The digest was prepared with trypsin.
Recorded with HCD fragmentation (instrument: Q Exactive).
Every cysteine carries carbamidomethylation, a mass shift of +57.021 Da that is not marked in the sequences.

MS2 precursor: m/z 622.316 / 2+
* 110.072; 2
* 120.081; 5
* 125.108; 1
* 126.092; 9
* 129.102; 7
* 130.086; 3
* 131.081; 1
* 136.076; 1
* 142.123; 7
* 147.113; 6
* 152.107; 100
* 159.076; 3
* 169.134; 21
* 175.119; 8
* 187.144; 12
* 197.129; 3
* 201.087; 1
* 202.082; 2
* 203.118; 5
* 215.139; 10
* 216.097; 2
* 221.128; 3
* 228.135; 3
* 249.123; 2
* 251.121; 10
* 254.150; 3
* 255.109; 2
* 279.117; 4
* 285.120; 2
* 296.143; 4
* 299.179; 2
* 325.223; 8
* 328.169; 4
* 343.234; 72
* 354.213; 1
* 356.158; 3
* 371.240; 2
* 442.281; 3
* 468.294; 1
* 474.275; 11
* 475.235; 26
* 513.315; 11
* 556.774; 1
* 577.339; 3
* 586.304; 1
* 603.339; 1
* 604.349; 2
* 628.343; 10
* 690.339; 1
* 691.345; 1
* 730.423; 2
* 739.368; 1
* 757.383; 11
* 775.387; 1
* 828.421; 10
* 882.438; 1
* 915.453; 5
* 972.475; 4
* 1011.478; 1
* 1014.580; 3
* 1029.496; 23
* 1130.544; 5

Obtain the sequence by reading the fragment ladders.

The precursor appears at m/z 622.316 with charge 2+; its neutral mass is 1242.617 Da.

y ladder from the C-terminus, baseline water + proton = 19.018:
y1 175.119: +156.101 = R
y(n) 371.240: +196.121 = a gap that may be P + V (this step gives no order)
y(n) 442.281: +71.041 = A
y(n) 513.315: +71.034 = A
y(n) 628.343: +115.028 = D
y(n) 757.383: +129.040 = E
y(n) 828.421: +71.038 = A
y(n) 915.453: +87.032 = S
y(n) 972.475: +57.022 = G
y(n) 1029.496: +57.021 = G
y(n) 1130.544: +101.048 = T
Mass difference, last y ion to MH+: 113.08 = L/I

Together the steps give LTGGSAEDAA{196.121}R, with each open stretch written as its mass. L is written for L/I.

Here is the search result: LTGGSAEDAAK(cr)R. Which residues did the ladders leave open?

196.121 = K(cr) (calculated 196.121)
Total: 1242.620 Da calculated, 1242.617 Da from the precursor.

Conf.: 99%
Labelled peaks: 1029.496: y10, 187.144: a2, 513.315: y4, 757.383: y6, 628.343: y5, 215.139: b2, 828.421: y7, 175.119: y1, 915.453: y8, 1130.544: y11, 972.475: y9, 254.150: b3-H2O, 442.281: y3, 197.129: b2-H2O, 216.097: int(TGG), 202.082: int(GGS), 371.240: y2, 1011.478: y10-H2O, 739.368: y6-H2O, 556.774: y11-H2O²⁺, 354.213: y2-NH3